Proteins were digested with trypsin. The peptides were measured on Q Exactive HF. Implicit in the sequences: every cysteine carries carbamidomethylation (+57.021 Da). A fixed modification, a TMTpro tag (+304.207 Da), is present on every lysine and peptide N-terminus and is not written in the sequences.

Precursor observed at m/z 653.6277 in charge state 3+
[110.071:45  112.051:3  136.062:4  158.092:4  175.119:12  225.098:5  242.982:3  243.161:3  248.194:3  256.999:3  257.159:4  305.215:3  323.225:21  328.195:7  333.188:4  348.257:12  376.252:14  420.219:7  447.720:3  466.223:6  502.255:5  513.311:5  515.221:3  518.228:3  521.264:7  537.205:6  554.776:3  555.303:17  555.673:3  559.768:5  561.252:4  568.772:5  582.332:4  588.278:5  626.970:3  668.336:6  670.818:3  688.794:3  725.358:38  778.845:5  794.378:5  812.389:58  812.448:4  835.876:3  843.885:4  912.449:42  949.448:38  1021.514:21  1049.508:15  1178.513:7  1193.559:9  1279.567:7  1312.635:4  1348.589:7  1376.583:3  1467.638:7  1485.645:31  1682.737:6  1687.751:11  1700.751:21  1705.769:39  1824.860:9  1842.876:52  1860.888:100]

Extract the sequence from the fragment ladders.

At charge 3+, a precursor m/z of 653.6277 gives a neutral mass of 1957.861 Da.

The y ladder begins at 19.018 (water plus a proton) and is read from the C-terminus:
y1 175.119: +156.101 = R
y3 333.188: +158.069 = possibly A + S, or G + T
y4 420.219: +87.031 = S
y5 521.264: +101.045 = T
y6 668.336: +147.072 = F
y7 725.358: +57.022 = G
y8 812.389: +87.031 = S
y9 949.448: +137.059 = H
y(n) 1178.513: +229.065 = possibly D + N
y(n) 1279.567: +101.054 = T
From the end of the y ladder to the whole peptide (MH+): 679.30 = a gap (residues unknown)

b ions in order from the N-terminus, measured from a proton (1.007):
b1 376.252: +375.245 = A with the terminal +304.21
b2 513.311: +137.059 = H

The complement of y 1279.567 lies 167.00 from b 513.311: S(+79.97)

Putting the steps together: AHS[Phospho]T<229.065>HSGFTS<158.069>R. This is not a full sequence.

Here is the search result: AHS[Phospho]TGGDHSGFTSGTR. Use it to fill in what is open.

The gap of 229.065 is GGD, calculated 229.070.
The gap of 158.069 is GT, calculated 158.069.
Total: 1957.860 Da calculated, 1957.861 Da from the precursor.

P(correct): 98%
Annotated peaks:
y1	175.12
y3	333.19
y4	420.22
y5	521.26
y6	668.34
y7	725.36
y8	812.39
y9	949.45
y11^2	561.25
y12	1178.51
y13	1279.57
b1	376.25
b2	513.31
b2^2	257.16
y1-NH3	158.09
y8-H2O	794.38
y9-H2O^2	466.22
y14-H3PO4	1348.59
y15-H3PO4	1485.65
b3-H3PO4	582.33
b7-H3PO4	912.45
b8-H3PO4	1049.51
b9-H3PO4^2	568.77
b10-H3PO4	1193.56
b11-H3PO4^2	670.82
b15-H3PO4^2	843.89
a1	348.26
int HS	225.10
imm(H)	110.07
whole tag	305.22